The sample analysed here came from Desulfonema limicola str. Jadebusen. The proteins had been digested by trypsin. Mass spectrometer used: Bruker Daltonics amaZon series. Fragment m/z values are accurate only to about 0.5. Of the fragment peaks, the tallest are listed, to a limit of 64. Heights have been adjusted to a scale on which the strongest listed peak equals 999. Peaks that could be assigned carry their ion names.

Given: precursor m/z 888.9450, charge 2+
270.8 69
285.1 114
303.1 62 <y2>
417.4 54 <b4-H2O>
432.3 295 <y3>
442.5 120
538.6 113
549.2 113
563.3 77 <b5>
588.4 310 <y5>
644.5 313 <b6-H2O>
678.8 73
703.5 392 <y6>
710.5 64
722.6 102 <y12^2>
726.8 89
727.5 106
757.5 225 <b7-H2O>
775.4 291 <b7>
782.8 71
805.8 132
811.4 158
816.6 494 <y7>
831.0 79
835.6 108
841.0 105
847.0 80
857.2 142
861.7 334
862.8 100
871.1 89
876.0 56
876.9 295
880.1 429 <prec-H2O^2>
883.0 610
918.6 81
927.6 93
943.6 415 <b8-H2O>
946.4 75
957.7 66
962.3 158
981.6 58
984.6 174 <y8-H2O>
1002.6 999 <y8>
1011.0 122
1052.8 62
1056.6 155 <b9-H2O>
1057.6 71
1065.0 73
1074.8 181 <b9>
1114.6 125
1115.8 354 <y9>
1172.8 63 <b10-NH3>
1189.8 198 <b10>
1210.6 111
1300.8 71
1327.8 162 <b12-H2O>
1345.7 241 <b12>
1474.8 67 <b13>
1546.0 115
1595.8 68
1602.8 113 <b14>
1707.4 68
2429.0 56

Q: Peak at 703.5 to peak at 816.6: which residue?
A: Measured gap 113.1 versus residue mass 113.1: a match to leucine or isoleucine (L/I).

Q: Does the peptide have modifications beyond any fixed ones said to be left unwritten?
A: No, nothing to report.

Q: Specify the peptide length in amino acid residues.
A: A total of 15 residues.

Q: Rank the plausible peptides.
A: EGFTQVLWLDGVEQR (99%)

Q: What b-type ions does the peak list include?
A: b5, b7, b9, b10, b12, b13 and b14.